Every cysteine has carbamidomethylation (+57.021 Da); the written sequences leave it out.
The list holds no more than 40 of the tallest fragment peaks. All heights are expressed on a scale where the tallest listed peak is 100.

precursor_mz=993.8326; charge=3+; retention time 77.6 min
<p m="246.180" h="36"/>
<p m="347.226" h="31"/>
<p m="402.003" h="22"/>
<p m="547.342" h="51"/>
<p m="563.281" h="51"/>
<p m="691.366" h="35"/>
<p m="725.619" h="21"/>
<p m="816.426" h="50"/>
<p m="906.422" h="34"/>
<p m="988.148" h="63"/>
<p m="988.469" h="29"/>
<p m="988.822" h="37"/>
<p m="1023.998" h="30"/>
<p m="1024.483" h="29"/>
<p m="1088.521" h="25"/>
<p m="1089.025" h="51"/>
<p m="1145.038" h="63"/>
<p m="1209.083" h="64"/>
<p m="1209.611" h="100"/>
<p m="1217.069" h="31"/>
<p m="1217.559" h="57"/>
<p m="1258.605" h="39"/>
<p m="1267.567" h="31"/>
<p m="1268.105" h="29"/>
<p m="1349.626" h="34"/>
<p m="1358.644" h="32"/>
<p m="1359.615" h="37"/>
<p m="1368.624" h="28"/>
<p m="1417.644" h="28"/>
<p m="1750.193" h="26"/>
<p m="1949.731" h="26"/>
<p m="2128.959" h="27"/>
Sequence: KGDYVKLEANDDYYGGRPYLDTVTVK
ID confidence: 0.90
Other possibilities: nothing close
Modifications: none
Chemical formula: C134H203N33O44
Calculated mass: 2978.4662 Da
Precursor error: +3.3 ppm
Protein match: AppA (BATR1942_03325, A0ABM5LVI0)
Position in protein: 217-242
Protein's organism: Bacillus atrophaeus
Order taken from the database: K1-V5, N10-D12, Y13-D21, T22-V23, V25-K26
Fragment annotation: 246.180 [y2+], 347.226 [y3+], 547.342 [y5+], 816.426 [y14++], 988.469 [y17++], 1023.998 [y18++], 1088.521 [y19++], 1145.038 [y20++], 1209.083 [y21++], 563.281 [b5+], 691.366 [b6+], 1217.069 [b21++], 1258.605 [b22-H2O++], 1358.644 [b24-H2O++], 988.148 [parent-NH3+++], 1089.025 [y19++ isotope]

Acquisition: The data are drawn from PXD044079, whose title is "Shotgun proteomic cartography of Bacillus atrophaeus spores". Sample source (organism): Bacillus atrophaeus ATCC 9372. Sample details: strain: ATCC 9372; material: spores; extract: SDS-PAGE single band, trypsin digest. The digest was prepared with trypsin. Measurements were performed with Q Exactive HF as the instrument.